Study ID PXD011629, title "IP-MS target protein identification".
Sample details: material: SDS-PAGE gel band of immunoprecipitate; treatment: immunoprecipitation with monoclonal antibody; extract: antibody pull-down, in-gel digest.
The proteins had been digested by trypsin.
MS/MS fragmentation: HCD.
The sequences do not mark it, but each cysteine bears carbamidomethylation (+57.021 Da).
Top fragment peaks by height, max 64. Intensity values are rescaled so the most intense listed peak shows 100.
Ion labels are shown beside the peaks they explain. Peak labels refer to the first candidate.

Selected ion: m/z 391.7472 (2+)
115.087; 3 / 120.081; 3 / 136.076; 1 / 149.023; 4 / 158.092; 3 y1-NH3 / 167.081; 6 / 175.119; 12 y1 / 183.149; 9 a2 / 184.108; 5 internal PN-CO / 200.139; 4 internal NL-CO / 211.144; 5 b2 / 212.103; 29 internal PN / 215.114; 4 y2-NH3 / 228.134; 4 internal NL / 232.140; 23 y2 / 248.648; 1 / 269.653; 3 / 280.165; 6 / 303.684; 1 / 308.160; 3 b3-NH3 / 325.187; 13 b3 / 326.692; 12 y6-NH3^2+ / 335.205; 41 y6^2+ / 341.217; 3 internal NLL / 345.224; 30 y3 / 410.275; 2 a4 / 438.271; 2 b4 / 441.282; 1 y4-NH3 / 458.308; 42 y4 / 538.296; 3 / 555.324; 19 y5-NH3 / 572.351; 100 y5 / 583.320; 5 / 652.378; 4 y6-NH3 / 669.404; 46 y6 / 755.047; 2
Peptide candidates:
* LPNLLGR (0.99)
PTMs: none | Molecular formula: C35H63N11O9 | Calculated monoisotopic mass: 781.4810 Da | Backbone bonds with an ion: 6 of 6 | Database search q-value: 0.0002 | Organism: Homo sapiens | Precursor neutral mass: 781.480 Da